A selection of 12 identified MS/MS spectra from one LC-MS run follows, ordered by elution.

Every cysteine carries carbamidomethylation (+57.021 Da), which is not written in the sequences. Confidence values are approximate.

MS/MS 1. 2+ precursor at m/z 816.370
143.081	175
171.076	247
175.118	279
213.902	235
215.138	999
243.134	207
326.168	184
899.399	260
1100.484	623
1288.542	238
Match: ELTSTSNCTTYQAR [0.90]
Elemental formula: C65H106N20O27S
Calculated mass: 1630.7257 Da
Fragment ions:
175.118,y1
215.138,a2
243.134,b2
326.168,b3-H2O
899.399,y7
1100.484,y9
1288.542,y11

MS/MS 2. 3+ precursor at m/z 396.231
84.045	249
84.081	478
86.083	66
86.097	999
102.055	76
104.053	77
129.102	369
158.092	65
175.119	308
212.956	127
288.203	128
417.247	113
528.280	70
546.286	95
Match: KVVSNIEEIR [0.90]
Elemental formula: C51H91N15O17
Calculated mass: 1185.6717 Da
Fragment ions:
84.045,immonium E-H2O
84.081,immonium K-NH3
86.097,immonium L/I
102.055,immonium E
158.092,y1-NH3
175.119,y1
288.203,y2
417.247,y3
528.280,y4-H2O
546.286,y4

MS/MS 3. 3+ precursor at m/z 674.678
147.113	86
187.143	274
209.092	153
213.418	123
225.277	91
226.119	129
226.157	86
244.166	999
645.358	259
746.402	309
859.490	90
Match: DKGTGKEQSMTITGGSSLPK [0.90]
Elemental formula: C83H144N24O32S
Calculated mass: 2021.0099 Da
Fragment ions:
147.113,y1
226.119,b2-H2O
226.157,y2-H2O
244.166,y2
645.358,y7
746.402,y8
859.490,y9

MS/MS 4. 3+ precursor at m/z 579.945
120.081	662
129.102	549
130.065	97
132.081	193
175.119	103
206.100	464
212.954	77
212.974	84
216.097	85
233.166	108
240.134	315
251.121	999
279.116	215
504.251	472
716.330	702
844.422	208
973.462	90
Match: MFLSGASAEKPDSQNR [0.90]
Elemental formula: C72H116N22O26S
Calculated mass: 1736.8152 Da
Fragment ions:
120.081,immonium F
175.119,y1
216.097,int. SQ
251.121,a2
279.116,b2
504.251,y4
716.330,y6
844.422,y7
973.462,y8

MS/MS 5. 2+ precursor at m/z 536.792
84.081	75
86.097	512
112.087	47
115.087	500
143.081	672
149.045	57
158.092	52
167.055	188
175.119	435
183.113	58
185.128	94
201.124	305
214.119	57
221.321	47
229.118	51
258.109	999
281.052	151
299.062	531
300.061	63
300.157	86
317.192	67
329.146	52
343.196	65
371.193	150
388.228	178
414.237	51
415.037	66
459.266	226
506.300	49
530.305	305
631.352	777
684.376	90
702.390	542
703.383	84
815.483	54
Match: AADLATAAAAAR [0.99]
Elemental formula: C44H77N15O16
Calculated mass: 1071.5673 Da
Fragment ions:
86.097,immonium L/I
112.087,immonium R-NH3
115.087,a2
143.081,b2
158.092,y1-NH3
175.119,y1
185.128,int. LA
201.124,int. DL-CO
214.119,int. AAA
229.118,int. DL
258.109,b3
300.157,int. ADL
317.192,y3
343.196,a4
371.193,b4
388.228,y4
459.266,y5
530.305,y6
631.352,y7
684.376,y8-H2O
702.390,y8

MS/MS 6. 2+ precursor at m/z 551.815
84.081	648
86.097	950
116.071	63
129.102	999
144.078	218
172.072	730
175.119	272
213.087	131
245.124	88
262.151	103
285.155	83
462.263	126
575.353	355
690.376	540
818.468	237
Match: NGLKDLSISR [0.99]
Elemental formula: C46H83N15O16
Calculated mass: 1101.6142 Da
Fragment ions:
84.081,immonium K-NH3
86.097,immonium L/I
144.078,a2
172.072,b2
175.119,y1
245.124,y2-NH3
262.151,y2
285.155,b3
462.263,y4
575.353,y5
690.376,y6
818.468,y7

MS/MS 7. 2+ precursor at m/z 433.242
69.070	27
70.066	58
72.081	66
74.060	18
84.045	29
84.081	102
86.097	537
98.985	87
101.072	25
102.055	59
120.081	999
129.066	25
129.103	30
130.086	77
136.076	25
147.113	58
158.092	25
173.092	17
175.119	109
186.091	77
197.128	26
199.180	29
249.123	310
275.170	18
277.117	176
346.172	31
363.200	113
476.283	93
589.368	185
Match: FELLSTR [0.98]
Elemental formula: C39H64N10O12
Calculated mass: 864.4705 Da
Fragment ions:
74.060,immonium T
84.045,immonium E-H2O
86.097,immonium L/I
102.055,immonium E
120.081,immonium F
158.092,y1-NH3
175.119,y1
249.123,a2
277.117,b2
346.172,y3-NH3
363.200,y3
476.283,y4
589.368,y5

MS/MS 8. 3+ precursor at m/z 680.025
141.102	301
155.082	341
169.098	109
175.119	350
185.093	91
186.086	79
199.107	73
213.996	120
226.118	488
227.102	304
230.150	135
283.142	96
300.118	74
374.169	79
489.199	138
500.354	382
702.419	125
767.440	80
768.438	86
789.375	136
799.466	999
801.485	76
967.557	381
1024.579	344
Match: TKPEFDAPQGPAPSDLVIR [0.90]
Elemental formula: C91H144N24O29
Calculated mass: 2037.0531 Da
Fragment ions:
141.102,int. AP-CO
155.082,int. GP
169.098,int. AP
175.119,y1
185.093,int. PS
186.086,int. QG
199.107,int. PE-CO
226.118,int. PQ
227.102,int. PE
230.150,b2
283.142,int. PQG
300.118,int. PSD
374.169,int. PEF
489.199,int. PEFD
500.354,y4
702.419,y6
789.375,b7
799.466,y7
967.557,y9
1024.579,y10

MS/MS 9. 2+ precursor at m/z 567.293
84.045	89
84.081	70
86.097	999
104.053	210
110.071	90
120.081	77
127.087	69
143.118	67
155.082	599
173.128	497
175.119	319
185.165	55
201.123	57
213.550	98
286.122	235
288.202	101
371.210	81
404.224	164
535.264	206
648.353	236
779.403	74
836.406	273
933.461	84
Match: SIPGMLMASAR [0.99]
Elemental formula: C47H84N14O14S2
Calculated mass: 1132.5733 Da
Fragment ions:
86.097,immonium L/I
104.053,immonium M
127.087,int. PG-CO
155.082,int. PG
173.128,a2
175.119,y1
201.123,b2
286.122,int. PGM
404.224,y4
535.264,y5
648.353,y6
836.406,y8
933.461,y9

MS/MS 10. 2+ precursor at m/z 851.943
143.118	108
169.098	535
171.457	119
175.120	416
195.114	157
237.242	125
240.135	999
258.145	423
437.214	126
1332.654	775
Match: VSALPGGQTGLGIDFDR [0.90]
Elemental formula: C74H119N21O25
Calculated mass: 1701.8686 Da
Fragment ions:
169.098,b2-H2O
175.120,y1
240.135,b3-H2O
258.145,b3
437.214,y3
1332.654,y13

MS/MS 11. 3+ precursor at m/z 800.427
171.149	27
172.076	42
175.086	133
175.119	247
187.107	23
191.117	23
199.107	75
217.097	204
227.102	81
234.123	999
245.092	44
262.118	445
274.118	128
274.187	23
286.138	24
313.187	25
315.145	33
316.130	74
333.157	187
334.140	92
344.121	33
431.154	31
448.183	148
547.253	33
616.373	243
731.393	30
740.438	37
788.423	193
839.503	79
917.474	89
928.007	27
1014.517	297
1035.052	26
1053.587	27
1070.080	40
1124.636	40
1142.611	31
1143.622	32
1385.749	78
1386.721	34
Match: NFADVVVNRLEKPEGDAASLVR [0.99]
Elemental formula: C104H171N31O34
Calculated mass: 2398.2605 Da
Fragment ions:
175.119,y1
199.107,int. PE-CO
227.102,int. PE
234.123,a2
245.092,b2-NH3
262.118,b2
274.187,y2
286.138,int. ADV
313.187,int. VVN
315.145,b3-H2O
316.130,b3-NH3
333.157,b3
334.140,int. FAD
431.154,b4-NH3
448.183,b4
547.253,b5
616.373,y6
731.393,y7
788.423,y8
917.474,y9
1014.517,y10
1142.611,y11
1143.622,y11 isotope
1385.749,b12

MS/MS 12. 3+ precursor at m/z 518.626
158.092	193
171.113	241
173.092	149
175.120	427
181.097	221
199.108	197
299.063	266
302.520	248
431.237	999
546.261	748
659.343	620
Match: ATLPTLNALIDQGAR [0.90]
Elemental formula: C67H116N20O22
Calculated mass: 1552.8573 Da
Fragment ions:
158.092,y1-NH3
171.113,int. PT-CO
173.092,b2
175.120,y1
181.097,int. PT-H2O
199.108,int. PT
431.237,y4
546.261,y5
659.343,y6

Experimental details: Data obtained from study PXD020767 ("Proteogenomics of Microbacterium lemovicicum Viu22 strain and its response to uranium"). Taxonomy: Microbacterium sp. LEw-1055. Recorded for this sample: strain: Viu22. Digestion was done with trypsin. The instrument in this experiment was Q Exactive HF.